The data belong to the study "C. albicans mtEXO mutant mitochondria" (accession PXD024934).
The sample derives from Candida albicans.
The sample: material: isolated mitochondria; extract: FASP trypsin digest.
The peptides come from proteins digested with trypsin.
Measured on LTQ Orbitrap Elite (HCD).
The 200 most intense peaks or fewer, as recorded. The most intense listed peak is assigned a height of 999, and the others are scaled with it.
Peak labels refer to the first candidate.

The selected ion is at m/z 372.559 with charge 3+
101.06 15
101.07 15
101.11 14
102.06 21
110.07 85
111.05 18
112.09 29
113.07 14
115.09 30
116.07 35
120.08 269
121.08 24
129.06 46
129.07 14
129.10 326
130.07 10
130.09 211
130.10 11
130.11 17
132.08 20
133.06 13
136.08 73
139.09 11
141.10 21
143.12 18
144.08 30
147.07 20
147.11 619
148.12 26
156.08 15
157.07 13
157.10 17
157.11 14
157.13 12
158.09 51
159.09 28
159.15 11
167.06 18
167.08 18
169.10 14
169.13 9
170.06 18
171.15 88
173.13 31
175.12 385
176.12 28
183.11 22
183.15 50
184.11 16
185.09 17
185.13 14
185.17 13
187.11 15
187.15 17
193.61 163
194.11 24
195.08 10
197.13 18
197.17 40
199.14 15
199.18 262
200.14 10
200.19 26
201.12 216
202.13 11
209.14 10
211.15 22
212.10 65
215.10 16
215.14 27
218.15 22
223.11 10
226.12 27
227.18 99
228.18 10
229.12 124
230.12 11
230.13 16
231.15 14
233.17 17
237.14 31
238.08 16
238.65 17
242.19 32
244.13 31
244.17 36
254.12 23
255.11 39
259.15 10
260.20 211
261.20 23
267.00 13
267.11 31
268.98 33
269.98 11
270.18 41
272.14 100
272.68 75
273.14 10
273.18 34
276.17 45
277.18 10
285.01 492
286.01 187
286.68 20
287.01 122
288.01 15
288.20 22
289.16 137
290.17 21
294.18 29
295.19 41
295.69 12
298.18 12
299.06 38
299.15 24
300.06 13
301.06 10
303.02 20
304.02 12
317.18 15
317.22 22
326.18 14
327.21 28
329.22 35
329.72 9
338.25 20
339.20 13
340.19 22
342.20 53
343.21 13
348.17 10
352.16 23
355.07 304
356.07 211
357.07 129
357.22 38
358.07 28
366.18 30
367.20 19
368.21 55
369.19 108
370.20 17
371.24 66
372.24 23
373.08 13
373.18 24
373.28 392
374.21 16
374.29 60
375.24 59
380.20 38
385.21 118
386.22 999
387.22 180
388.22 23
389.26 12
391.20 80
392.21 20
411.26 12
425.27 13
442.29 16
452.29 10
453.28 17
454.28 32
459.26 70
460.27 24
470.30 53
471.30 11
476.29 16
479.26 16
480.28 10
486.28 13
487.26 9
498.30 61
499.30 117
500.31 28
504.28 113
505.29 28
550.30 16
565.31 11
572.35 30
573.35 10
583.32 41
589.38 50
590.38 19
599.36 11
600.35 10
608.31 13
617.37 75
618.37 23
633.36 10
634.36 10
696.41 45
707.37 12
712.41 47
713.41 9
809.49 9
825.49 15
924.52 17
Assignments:
m/z 175.12: y1 +R
m/z 289.16: y2 +N
m/z 386.22: y3 +P
m/z 193.61: y3++
m/z 499.30: y4 +L
m/z 276.17: b2 +FK
m/z 391.20: b3 +D
m/z 504.28: b4 +L
m/z 617.37: b5 +L
m/z 157.11: y1-H2O
m/z 158.09: y1-NH3
m/z 272.14: y2-NH3
m/z 368.21: y3-H2O
m/z 369.19: y3-NH3
m/z 476.29: y8-NH3++
m/z 259.15: b2-NH3
m/z 486.28: b4-H2O
m/z 487.26: b4-NH3
m/z 244.13: b4-NH3++
m/z 599.36: b5-H2O
m/z 600.35: b5-NH3
m/z 357.22: b6-NH3++
m/z 924.52: b8-NH3
m/z 589.38: a5
m/z 342.20: internal DLL
m/z 470.30: internal KDLL
m/z 101.11: imm(K)
m/z 112.09: imm(R-NH3)
m/z 120.08: imm(F)
m/z 121.08: imm(F) isotope
m/z 176.12: y1 isotope
m/z 194.11: y3++ isotope
m/z 273.14: y2-NH3 isotope
m/z 277.18: b2 isotope
m/z 290.17: y2 isotope
m/z 343.21: internal DLL isotope
m/z 370.20: y3-NH3 isotope
m/z 387.22: y3 isotope
m/z 388.22: y3 2nd isotope
m/z 392.21: b3 isotope
m/z 471.30: internal KDLL isotope
m/z 500.31: y4 isotope
m/z 505.29: b4 isotope
m/z 590.38: a5 isotope
m/z 618.37: b5 isotope
Proposed peptide: FKDLLLPNR
How sure: 0.99
Modifications: none; Elemental formula: C52H86N14O13; Theoretical neutral mass: 1114.6499 Da; Backbone bonds with an ion: 7 of 8; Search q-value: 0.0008; Protein's organism: Candida albicans; Order not fixed by the main ion series: F1-K2